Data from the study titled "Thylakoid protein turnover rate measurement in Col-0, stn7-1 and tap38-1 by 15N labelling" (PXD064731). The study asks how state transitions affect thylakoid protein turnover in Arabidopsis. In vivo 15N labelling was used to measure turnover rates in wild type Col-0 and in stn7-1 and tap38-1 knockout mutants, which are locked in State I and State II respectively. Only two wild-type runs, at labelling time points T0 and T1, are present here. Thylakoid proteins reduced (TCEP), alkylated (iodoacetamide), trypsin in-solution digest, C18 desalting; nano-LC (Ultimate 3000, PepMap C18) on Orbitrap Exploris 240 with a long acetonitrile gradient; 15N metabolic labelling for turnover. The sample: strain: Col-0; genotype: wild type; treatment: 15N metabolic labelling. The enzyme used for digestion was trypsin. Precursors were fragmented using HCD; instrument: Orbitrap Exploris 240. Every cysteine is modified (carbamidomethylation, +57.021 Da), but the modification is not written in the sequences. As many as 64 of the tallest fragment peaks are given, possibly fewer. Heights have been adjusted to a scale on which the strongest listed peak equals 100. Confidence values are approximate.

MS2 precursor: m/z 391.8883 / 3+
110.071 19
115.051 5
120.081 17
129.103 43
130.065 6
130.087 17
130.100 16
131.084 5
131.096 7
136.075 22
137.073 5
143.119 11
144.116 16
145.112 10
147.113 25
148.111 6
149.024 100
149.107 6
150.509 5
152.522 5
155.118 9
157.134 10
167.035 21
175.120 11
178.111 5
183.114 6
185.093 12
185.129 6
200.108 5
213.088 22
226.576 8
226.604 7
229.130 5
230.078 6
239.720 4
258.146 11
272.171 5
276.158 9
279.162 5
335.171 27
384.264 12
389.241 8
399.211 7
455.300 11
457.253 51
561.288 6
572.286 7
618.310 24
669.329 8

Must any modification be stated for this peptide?
No modification to report.

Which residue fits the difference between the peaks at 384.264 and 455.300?
Measured gap 71.036 versus residue mass 71.037: a match to alanine (A).

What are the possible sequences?
KALAATGGDLEK
Conf.: 99%
Other candidates: n/a

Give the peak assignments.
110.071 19 unknown
115.051 5 unknown
120.081 17 unknown
129.103 43 y1-H2O
130.065 6 unknown
130.087 17 y1-NH3
130.100 16 unknown
131.084 5 unknown
131.096 7 unknown
136.075 22 unknown
137.073 5 unknown
143.119 11 unknown
144.116 16 unknown
145.112 10 unknown
147.113 25 y1
148.111 6 b3-H2O++
149.024 100 unknown
149.107 6 unknown
150.509 5 unknown
152.522 5 unknown
155.118 9 unknown
157.134 10 unknown
167.035 21 unknown
175.120 11 unknown
178.111 5 unknown
183.114 6 b2-NH3
185.093 12 unknown
185.129 6 unknown
200.108 5 unknown
213.088 22 unknown
226.576 8 unknown
226.604 7 unknown
229.130 5 unknown
230.078 6 int(GGD)
239.720 4 unknown
258.146 11 y2-H2O
272.171 5 unknown
276.158 9 y2
279.162 5 unknown
335.171 27 unknown
384.264 12 b4
389.241 8 y3
399.211 7 unknown
455.300 11 b5
457.253 51 unknown
561.288 6 y5
572.286 7 unknown
618.310 24 y6
669.329 8 unknown